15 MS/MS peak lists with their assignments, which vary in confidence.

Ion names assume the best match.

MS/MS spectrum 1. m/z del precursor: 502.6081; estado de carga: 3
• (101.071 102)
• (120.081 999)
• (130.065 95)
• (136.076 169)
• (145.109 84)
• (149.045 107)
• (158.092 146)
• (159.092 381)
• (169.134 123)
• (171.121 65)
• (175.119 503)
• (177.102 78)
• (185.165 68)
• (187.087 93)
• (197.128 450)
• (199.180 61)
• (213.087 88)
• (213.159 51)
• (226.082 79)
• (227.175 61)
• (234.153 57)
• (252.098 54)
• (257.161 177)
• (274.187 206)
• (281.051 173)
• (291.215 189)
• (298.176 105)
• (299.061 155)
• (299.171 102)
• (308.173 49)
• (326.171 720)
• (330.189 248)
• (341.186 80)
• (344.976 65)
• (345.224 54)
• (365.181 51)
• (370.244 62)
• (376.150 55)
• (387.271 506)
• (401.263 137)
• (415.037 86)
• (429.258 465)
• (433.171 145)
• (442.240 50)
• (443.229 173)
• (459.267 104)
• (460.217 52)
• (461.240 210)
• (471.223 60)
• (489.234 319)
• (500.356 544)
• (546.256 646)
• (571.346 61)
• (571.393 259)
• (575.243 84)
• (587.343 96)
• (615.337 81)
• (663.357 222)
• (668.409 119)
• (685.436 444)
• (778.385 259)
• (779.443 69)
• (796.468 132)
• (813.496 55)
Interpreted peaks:
120.08 → immonium F
175.12 → y1
429.26 → b3
159.09 → immonium W
778.39 → y7
330.19 → b2
663.36 → y6
158.09 → y1-NH3
401.26 → a3
459.27 → y4
101.07 → immonium Q
587.34 → a4
145.11 → cleaved tag
615.34 → b4
345.22 → y3
442.24 → y4-NH3
Peptide call: [iTRAQ4plex]-GQVWIN[Deamidated]GFNLGR 85%; or [iTRAQ4plex]-GQVWINGFNLGR at M+1 5%

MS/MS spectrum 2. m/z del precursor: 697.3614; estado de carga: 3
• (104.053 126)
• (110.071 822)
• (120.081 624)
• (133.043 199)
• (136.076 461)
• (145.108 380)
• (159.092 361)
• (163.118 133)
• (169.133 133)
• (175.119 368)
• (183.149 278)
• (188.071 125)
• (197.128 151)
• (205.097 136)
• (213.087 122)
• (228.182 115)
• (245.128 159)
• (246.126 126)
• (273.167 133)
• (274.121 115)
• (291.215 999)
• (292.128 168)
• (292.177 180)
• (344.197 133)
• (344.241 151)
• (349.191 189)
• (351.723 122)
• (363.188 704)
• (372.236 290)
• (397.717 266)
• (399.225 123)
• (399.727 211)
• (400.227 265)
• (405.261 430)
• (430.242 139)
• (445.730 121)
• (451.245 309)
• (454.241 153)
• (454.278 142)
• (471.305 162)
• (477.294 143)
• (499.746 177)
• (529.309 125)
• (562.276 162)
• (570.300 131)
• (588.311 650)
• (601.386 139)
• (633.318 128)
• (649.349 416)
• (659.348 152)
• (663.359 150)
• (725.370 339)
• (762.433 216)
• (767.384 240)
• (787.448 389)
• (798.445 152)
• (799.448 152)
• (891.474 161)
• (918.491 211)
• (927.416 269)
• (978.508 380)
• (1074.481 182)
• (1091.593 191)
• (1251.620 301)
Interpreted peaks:
110.07 → immonium H
363.19 → b5++
588.31 → b4
120.08 → immonium F
649.35 → y5
145.11 → cleaved tag
978.51 → y8
175.12 → y1
725.37 → b5
1251.62 → y10
372.24 → b2
762.43 → y6
133.04 → immonium C(cam)
1091.59 → y9
499.75 → b7++
891.47 → y7
344.24 → a2
344.20 → internal PFV
273.17 → b1
570.30 → b4-H2O
104.05 → immonium M
Peptide call: [iTRAQ4plex]-QVSEHIC[Carbamidomethyl]LSELPFVMR at M+1 99%

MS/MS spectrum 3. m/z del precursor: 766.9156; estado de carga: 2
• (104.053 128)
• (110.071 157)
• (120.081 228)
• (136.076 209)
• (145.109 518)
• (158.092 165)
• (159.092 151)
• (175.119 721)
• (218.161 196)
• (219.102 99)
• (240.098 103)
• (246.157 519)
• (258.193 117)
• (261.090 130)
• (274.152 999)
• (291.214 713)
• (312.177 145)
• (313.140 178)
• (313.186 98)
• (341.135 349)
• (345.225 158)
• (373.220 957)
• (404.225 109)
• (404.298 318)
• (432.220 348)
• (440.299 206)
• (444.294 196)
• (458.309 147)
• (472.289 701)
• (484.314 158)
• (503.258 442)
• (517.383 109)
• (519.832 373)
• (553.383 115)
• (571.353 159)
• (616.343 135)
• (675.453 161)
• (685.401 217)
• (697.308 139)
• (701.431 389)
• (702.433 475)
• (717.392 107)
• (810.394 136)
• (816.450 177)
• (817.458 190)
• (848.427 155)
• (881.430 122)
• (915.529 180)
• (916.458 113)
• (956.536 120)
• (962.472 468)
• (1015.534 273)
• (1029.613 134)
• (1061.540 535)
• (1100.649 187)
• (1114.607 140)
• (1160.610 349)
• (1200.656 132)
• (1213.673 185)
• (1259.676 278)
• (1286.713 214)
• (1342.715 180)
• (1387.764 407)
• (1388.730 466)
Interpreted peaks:
274.15 → b1
373.22 → b2
175.12 → y1
472.29 → b3
1061.54 → y9
246.16 → a1
145.11 → cleaved tag
962.47 → y8
1160.61 → y10
1259.68 → y11
685.40 → b5
444.29 → a3
158.09 → y1-NH3
571.35 → b4
345.23 → a2
848.43 → y7
104.05 → immonium M
717.39 → y6
313.19 → internal VVN
Peptide call: [iTRAQ4plex]-EVVVNMLNSLS[Formyl]R 45%; or [iTRAQ4plex]-EVVVNMLNS[Formyl]LSR 45%

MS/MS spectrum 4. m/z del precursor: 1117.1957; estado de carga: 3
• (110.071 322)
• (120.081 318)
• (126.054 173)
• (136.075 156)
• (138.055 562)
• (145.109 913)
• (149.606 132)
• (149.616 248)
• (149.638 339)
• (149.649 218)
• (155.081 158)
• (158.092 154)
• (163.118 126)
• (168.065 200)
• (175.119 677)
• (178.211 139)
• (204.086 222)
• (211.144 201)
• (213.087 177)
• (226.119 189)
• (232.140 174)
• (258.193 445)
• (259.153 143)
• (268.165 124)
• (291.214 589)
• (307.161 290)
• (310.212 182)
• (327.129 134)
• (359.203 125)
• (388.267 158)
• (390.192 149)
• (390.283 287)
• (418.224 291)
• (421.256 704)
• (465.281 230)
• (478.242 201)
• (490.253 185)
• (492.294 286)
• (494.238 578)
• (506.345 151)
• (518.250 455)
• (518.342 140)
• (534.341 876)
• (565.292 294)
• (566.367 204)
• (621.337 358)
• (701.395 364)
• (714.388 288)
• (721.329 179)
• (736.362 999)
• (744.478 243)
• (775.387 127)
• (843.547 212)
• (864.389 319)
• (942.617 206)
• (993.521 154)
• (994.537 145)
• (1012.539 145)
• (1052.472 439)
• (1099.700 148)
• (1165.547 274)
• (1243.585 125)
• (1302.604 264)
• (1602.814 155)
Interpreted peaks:
736.36 → b5
145.11 → cleaved tag
421.26 → b2
175.12 → y1
494.24 → y4
258.19 → b1
1052.47 → y10
621.34 → b4
110.07 → immonium H
864.39 → y8
120.08 → immonium F
492.29 → b3
1165.55 → y11
1302.60 → y12
226.12 → internal PGA
310.21 → internal PLV
136.08 → immonium Y
158.09 → y1-NH3
327.13 → internal PDN
268.17 → internal GPL
Peptide call: [iTRAQ4plex]-IYAEDPDNNFMPGAGPLVHLSTPSADMSTR at M+2 40%; or [iTRAQ4plex]-IYAEDPDN[Deamidated]NFMPGAGPLVHLSTPSADMSTR at M+1 25%; or [iTRAQ4plex]-IYAEDPDNN[Deamidated]FMPGAGPLVHLSTPSADMSTR at M+1 25%

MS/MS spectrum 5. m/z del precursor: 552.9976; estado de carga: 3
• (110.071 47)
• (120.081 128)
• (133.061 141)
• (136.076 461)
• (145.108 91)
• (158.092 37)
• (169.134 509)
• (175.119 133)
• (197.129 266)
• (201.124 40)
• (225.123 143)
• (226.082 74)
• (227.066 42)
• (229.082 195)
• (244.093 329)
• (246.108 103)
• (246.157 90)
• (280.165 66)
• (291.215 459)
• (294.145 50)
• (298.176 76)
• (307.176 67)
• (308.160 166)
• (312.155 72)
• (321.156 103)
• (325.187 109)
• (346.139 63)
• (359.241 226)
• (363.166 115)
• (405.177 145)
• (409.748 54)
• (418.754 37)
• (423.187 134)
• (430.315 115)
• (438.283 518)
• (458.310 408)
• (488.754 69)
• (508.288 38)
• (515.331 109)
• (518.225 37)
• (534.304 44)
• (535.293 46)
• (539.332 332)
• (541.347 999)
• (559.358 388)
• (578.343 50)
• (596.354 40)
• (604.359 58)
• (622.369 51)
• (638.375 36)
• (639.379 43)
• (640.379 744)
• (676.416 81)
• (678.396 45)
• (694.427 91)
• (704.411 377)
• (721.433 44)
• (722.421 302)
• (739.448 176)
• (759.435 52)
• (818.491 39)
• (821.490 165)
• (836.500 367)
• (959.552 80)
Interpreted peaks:
541.35 → b4-H2O
640.38 → y4
438.28 → y2
169.13 → internal VP-CO
136.08 → immonium Y
291.22 → y1
458.31 → b3
559.36 → b4
704.41 → b5-H2O
836.50 → y6
539.33 → y3
722.42 → b5
197.13 → internal VP
359.24 → b2
739.45 → y5
821.49 → b6
120.08 → immonium F
430.32 → a3
694.43 → a5
145.11 → cleaved tag
246.16 → b1
298.18 → internal PVT
280.17 → internal PVT-H2O
409.75 → y6-H2O++
622.37 → y4-H2O
721.43 → y5-H2O
201.12 → internal VT
818.49 → y6-H2O
418.75 → y6++
Peptide call: [iTRAQ4plex]-TLVTYVPVTTFK[iTRAQ4plex] 99%

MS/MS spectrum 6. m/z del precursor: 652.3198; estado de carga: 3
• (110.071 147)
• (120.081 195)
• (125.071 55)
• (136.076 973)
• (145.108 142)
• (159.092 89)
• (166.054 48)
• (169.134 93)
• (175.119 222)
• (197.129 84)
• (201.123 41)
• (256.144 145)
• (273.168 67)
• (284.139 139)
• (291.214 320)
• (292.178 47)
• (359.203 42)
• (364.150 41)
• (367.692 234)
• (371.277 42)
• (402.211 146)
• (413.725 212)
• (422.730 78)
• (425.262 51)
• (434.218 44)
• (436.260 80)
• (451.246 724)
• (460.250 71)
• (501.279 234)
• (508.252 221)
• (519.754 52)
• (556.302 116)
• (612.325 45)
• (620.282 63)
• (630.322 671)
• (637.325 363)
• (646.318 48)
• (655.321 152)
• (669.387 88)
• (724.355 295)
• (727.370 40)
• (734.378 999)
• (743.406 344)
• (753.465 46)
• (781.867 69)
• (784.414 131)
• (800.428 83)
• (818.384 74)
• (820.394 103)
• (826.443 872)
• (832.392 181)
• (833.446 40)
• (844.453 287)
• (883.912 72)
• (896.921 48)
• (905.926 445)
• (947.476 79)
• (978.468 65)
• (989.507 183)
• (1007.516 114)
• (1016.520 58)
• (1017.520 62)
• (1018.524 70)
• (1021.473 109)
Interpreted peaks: nothing assigned
Peptide call: unknown

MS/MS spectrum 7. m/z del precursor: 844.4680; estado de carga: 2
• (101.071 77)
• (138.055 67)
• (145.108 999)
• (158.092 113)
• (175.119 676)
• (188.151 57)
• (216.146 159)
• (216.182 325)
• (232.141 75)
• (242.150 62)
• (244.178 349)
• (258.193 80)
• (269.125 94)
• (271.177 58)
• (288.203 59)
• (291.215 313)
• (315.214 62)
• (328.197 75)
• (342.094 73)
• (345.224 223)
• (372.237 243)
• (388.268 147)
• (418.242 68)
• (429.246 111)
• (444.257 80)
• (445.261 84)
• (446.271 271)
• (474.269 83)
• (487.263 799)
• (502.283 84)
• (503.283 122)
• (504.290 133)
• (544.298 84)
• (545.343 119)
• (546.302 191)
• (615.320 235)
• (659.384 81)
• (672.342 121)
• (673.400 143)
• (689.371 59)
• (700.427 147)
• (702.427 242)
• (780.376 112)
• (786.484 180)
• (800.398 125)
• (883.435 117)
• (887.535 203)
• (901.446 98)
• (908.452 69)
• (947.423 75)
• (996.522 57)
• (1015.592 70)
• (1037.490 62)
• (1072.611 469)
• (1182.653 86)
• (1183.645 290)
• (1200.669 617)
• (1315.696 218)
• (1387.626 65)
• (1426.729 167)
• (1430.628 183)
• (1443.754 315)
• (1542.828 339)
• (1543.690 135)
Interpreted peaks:
145.11 → cleaved tag
487.26 → b3
175.12 → y1
1200.67 → y11
1072.61 → y10
244.18 → b1
216.18 → a1
1443.75 → y13
1183.65 → y11-NH3
446.27 → y4
372.24 → b2
615.32 → b4
345.22 → y3
1315.70 → y12
887.54 → y8
786.48 → y7
1426.73 → y13-NH3
673.40 → y6
800.40 → b6
672.34 → b5
545.34 → y5
883.44 → b7-H2O
158.09 → y1-NH3
429.25 → y4-NH3
901.45 → b7
1182.65 → y11-H2O
101.07 → immonium Q
328.20 → y3-NH3
1015.59 → y9
242.15 → internal LQ
288.20 → y2
271.18 → y2-NH3
996.52 → b8-H2O
Peptide call: [iTRAQ4plex]-VQDQGQTLQVTGLR at M+1 99%

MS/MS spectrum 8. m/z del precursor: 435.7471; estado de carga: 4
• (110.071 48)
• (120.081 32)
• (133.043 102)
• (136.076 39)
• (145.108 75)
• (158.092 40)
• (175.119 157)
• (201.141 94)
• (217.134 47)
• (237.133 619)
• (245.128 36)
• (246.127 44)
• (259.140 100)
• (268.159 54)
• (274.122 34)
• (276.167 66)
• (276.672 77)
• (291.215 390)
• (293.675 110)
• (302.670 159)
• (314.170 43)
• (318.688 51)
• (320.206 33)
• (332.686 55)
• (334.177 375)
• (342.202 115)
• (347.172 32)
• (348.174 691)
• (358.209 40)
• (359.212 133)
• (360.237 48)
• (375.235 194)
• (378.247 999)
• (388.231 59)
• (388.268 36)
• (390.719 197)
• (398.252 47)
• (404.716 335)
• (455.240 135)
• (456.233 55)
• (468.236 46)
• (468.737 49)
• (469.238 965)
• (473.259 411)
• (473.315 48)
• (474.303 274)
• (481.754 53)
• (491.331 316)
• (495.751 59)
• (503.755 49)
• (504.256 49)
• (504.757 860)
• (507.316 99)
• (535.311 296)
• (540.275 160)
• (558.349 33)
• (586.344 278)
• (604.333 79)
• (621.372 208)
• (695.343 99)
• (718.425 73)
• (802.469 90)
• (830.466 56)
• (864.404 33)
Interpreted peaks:
378.25 → y2
469.24 → b7++
504.76 → b8++
348.17 → b5++
291.22 → y1
404.72 → b6++
491.33 → y3
535.31 → b4
474.30 → y3-NH3
540.28 → b9++
133.04 → immonium C(cam)
507.32 → a4
695.34 → b5
145.11 → cleaved tag
495.75 → b8-H2O++
268.16 → b4++
360.24 → y2-H2O
110.07 → immonium H
398.25 → b3
246.13 → internal C[Carbamidomethyl]L-CO
314.17 → internal LEA
274.12 → internal C[Carbamidomethyl]L
Peptide call: [iTRAQ4plex]-PVGHC[Carbamidomethyl]LEAAAVLSK[iTRAQ4plex] 99%

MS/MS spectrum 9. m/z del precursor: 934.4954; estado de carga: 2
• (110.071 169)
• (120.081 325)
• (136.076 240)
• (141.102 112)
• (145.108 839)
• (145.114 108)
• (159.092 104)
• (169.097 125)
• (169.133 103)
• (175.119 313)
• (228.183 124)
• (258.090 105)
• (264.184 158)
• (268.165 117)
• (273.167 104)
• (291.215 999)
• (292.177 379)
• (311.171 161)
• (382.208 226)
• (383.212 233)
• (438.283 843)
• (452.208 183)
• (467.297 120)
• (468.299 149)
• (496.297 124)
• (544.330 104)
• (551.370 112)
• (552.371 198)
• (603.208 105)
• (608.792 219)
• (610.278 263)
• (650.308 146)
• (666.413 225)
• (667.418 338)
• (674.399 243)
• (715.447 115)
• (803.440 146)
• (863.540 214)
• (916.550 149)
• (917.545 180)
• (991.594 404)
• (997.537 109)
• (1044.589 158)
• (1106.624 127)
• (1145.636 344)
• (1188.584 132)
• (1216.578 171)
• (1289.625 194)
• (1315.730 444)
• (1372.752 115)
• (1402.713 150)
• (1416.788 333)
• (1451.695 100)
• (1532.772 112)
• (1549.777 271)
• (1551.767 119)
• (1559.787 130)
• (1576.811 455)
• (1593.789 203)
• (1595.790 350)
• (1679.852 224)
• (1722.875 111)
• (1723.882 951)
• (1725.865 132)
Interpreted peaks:
291.22 → y1
438.28 → y2
145.11 → cleaved tag
1576.81 → y12
1315.73 → y10
292.18 → b1
1145.64 → y8
1416.79 → y11
120.08 → immonium F
610.28 → b4
452.21 → b2
1216.58 → b9
264.18 → a1
1044.59 → y7
803.44 → y5
1188.58 → a9
1559.79 → b12-H2O
551.37 → y3
Peptide call: [iTRAQ4plex]-FC[Carbamidomethyl]TGLTQIETLFK[iTRAQ4plex] with a sodium ion in place of a proton (+21.982 Da) (unlocalised) 90%

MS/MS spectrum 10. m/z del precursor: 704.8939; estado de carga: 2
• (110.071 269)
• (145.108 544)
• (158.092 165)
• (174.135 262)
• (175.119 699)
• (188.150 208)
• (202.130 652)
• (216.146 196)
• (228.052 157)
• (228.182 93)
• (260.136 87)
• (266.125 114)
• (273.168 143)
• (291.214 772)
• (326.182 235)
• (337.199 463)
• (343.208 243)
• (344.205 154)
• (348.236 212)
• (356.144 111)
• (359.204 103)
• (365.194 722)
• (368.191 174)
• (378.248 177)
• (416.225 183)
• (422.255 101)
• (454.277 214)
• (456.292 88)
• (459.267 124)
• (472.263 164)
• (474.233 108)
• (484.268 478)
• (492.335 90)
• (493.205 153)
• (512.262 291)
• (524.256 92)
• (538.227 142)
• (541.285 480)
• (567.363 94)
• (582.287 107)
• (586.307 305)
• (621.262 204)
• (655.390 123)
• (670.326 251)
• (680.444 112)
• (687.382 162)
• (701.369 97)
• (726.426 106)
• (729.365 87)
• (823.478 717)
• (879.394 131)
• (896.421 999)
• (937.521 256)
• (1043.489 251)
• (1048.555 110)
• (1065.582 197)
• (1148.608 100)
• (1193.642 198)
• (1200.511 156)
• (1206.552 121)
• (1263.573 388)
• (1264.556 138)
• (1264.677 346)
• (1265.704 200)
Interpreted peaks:
823.48 → y8
175.12 → y1
145.11 → cleaved tag
586.31 → b4
937.52 → y9
343.21 → y3
326.18 → y3-NH3
188.15 → a1
1193.64 → y11
1065.58 → y10
216.15 → b1
368.19 → internal PAAQ
158.09 → y1-NH3
472.26 → b3
344.21 → b2
655.39 → y6
726.43 → y7
456.29 → y4
Peptide call: [iTRAQ4plex]-AQQNPAAQLPAR 99%

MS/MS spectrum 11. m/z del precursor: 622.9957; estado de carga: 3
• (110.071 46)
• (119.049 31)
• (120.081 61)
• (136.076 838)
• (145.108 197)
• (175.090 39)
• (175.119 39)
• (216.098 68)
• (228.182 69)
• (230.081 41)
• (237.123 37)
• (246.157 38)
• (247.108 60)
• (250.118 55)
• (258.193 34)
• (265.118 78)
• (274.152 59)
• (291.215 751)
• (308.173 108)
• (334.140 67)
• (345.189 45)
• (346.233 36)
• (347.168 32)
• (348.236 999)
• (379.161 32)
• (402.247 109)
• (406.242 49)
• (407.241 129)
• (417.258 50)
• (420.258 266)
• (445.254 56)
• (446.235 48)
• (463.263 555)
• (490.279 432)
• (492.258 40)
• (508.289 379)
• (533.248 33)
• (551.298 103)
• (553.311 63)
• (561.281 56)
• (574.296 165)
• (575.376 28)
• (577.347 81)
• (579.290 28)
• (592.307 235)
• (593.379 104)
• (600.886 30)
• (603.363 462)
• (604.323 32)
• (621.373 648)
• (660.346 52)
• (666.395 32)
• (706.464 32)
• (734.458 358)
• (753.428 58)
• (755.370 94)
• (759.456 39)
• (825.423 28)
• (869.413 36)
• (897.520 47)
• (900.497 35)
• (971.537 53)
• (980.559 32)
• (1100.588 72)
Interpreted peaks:
348.24 → y2
136.08 → immonium Y
291.22 → y1
621.37 → b4
463.26 → y3
603.36 → b4-H2O
490.28 → b3-H2O
508.29 → b3
734.46 → b5
592.31 → y4
145.11 → cleaved tag
574.30 → y4-H2O
407.24 → b2
308.17 → b1
593.38 → a4
755.37 → y5
265.12 → internal YT
216.10 → internal TN
247.11 → internal YT-H2O
445.25 → y3-H2O
446.24 → y3-NH3
897.52 → b6
237.12 → internal YT-CO
869.41 → y6
706.46 → a5
379.16 → internal YTN
980.56 → b7-H2O
Peptide call: [iTRAQ4plex]-YVTLIYTNYEN[Deamidated]GK[iTRAQ4plex] 99%

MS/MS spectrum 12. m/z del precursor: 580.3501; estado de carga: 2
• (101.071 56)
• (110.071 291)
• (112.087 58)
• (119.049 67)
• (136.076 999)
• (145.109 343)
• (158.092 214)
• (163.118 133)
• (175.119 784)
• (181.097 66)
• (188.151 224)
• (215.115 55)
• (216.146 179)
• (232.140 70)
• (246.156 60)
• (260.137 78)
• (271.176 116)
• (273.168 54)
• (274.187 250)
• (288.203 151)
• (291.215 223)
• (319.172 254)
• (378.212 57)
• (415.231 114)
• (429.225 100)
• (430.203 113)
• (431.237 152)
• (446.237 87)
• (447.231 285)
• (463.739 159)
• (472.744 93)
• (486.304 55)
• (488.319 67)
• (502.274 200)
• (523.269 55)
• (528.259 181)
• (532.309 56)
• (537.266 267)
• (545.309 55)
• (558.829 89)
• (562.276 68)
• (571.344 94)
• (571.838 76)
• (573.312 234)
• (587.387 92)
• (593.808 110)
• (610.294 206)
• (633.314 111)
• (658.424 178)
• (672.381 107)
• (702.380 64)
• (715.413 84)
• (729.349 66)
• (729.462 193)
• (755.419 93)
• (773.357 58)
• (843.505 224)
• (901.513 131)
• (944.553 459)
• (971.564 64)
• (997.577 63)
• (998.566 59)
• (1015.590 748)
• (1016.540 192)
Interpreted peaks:
175.12 → y1
944.55 → y9
145.11 → cleaved tag
573.31 → b5
188.15 → a1
843.51 → y8
158.09 → y1-NH3
502.27 → b4
729.46 → y7
216.15 → b1
658.42 → y6
431.24 → b3
288.20 → y2
271.18 → y2-NH3
672.38 → b6
571.34 → precursor-H2O++
755.42 → b7-H2O
587.39 → y5
571.84 → precursor-NH3++
488.32 → y4
112.09 → immonium R-NH3
Peptide call: [iTRAQ4plex]-ATNAAVTVLR 99%

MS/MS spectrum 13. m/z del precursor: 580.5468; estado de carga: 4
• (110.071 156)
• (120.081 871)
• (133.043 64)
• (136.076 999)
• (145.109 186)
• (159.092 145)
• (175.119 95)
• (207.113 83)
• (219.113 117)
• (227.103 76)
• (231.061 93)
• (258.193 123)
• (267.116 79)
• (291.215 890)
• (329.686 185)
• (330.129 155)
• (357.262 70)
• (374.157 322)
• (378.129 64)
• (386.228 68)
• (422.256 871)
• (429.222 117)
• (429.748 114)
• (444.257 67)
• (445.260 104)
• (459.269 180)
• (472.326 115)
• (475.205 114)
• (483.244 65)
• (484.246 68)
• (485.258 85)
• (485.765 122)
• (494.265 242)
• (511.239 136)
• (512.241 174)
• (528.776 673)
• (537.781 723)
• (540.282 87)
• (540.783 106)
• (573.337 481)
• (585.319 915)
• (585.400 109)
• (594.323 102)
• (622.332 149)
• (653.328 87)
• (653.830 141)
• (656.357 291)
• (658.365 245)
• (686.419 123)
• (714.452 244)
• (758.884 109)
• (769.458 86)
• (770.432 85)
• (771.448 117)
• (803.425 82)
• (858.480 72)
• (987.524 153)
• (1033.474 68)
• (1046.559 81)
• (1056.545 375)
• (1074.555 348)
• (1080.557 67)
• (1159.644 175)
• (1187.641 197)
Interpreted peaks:
136.08 → immonium Y
585.32 → y3
291.22 → y1
120.08 → immonium F
422.26 → y2
537.78 → b8++
528.78 → b8-H2O++
1056.55 → b8-H2O
1074.56 → b8
656.36 → y4
658.37 → b4
494.27 → b7++
1187.64 → b9
145.11 → cleaved tag
329.69 → b4++
1159.64 → a9
330.13 → internal VN[Deamidated]D
987.52 → b7
219.11 → internal FA
771.45 → b5
429.75 → b6++
758.88 → b12++
594.32 → b9++
231.06 → internal N[Deamidated]D
485.26 → b7-H2O++
803.43 → y5
1046.56 → a8
858.48 → b6
386.23 → b5++
1033.47 → y7
378.13 → internal N[Deamidated]DF
Peptide call: [iTRAQ4plex]-RLEDLSESIVN[Deamidated]DFAYMK[iTRAQ4plex] 95%

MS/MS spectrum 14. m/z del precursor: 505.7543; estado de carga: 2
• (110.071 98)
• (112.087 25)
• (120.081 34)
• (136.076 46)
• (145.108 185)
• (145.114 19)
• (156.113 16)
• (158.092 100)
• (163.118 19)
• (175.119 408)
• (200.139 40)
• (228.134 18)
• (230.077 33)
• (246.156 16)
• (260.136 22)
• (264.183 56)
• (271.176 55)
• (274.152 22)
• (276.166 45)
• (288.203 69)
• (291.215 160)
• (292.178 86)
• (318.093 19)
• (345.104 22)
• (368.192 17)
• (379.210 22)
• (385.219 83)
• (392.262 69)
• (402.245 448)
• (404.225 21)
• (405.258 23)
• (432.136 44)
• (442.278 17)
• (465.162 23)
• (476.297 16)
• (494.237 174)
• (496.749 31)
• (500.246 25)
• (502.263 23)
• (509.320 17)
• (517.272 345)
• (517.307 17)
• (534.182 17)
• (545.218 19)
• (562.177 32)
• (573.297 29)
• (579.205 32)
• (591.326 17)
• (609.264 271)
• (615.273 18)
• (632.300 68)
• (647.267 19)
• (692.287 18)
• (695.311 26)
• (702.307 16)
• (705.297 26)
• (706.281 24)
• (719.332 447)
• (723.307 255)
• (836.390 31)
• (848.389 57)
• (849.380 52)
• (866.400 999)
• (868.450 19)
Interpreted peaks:
402.25 → y3
719.33 → y6
175.12 → y1
517.27 → y4
609.26 → b4
723.31 → b5
145.11 → cleaved tag
494.24 → b3
158.09 → y1-NH3
292.18 → b1
385.22 → y3-NH3
288.20 → y2
632.30 → y5
264.18 → a1
271.18 → y2-NH3
432.14 → internal SN[Deamidated]DN
200.14 → internal NI-CO
120.08 → immonium F
230.08 → internal DN
836.39 → b6
496.75 → precursor-H2O++
705.30 → b5-H2O
695.31 → a5
500.25 → y4-NH3
112.09 → immonium R-NH3
706.28 → b5-NH3
379.21 → b2
345.10 → internal N[Deamidated]DN
318.09 → internal SN[Deamidated]D
228.13 → internal NI
615.27 → y5-NH3
702.31 → y6-NH3
Peptide call: [iTRAQ4plex]-FSN[Deamidated]DNIR 99%

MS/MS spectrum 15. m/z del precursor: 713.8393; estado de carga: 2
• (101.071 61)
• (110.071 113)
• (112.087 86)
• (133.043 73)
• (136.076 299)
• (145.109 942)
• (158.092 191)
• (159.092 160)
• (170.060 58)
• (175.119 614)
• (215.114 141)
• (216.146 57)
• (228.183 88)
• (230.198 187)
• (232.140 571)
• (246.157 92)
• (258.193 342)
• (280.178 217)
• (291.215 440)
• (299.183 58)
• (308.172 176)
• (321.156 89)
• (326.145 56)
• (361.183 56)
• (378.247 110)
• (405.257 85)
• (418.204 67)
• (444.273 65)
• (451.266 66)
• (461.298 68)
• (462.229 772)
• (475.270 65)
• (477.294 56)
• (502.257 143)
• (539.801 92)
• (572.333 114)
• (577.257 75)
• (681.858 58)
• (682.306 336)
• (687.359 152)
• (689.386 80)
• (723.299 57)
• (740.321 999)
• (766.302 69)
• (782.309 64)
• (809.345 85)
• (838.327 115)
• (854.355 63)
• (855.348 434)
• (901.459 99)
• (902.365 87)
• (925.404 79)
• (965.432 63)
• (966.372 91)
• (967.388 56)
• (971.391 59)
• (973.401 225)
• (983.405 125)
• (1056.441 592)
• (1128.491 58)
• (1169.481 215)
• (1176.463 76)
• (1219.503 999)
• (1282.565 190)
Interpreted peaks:
740.32 → y6
145.11 → cleaved tag
462.23 → y4
175.12 → y1
232.14 → y2
855.35 → y7
258.19 → b1
136.08 → immonium Y
1169.48 → y9
158.09 → y1-NH3
230.20 → a1
159.09 → immonium W
687.36 → b4
215.11 → y2-NH3
983.41 → y8
838.33 → y7-NH3
572.33 → b3
966.37 → y8-NH3
112.09 → immonium R-NH3
577.26 → y5
444.27 → b2
101.07 → immonium Q
723.30 → y6-NH3
361.18 → y3
Peptide call: [iTRAQ4plex]-LWQN[Deamidated]YDTEGR 99%

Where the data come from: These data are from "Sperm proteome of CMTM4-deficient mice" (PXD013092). Origin (species): Mus musculus. Proteins were subjected to digestion with trypsin. Acquisition instrument: Q Exactive.